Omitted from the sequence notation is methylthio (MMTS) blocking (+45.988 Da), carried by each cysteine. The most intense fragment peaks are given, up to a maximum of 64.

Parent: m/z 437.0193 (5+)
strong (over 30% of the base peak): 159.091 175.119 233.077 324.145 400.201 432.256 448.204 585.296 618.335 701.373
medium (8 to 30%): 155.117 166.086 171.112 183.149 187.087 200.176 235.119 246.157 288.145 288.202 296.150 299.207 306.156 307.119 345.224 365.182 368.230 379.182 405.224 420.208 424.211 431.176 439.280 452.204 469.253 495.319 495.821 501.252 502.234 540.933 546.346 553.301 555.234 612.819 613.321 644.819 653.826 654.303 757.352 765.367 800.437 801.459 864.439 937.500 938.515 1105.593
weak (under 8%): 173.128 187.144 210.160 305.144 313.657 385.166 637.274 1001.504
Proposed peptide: KVACIGAWHPAHVM(ox)WSVAR (firm, 99%)
Precursor mass error: +0.3 ppm | Bonds covered: 13 of 18 | Neutral mass: 2180.060 Da
Peaks accounted for:
159.091	immonium W
171.112	int VA
175.119	y1
200.176	a2
210.160	b2-H2O
235.119	int HP
246.157	y2
296.150	int WH-CO
299.207	b3
306.156	int HPA
324.145	int WH
345.224	y3
405.224	int PAHV
420.208	a4
424.211	y7-NH3^2
431.176	b4-NH3
432.256	y4
448.204	b4
452.204	int GAWH
469.253	y8-CH4SO^2
501.252	y8^2
540.933	y14^3
553.301	y10-CH4SO^2
585.296	y10^2
618.335	y5
644.819	y11-H2O^2
653.826	y11^2
701.373	y6-CH4SO
765.367	y6
800.437	y7-CH4SO
864.439	y7
937.500	y8-CH4SO
1001.504	y8
1105.593	y10-CH4SO

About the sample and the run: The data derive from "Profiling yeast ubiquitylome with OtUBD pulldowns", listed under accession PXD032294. This sample is of Saccharomyces cerevisiae origin. Peptides were generated by digestion with trypsin. Analysis was carried out on Q Exactive.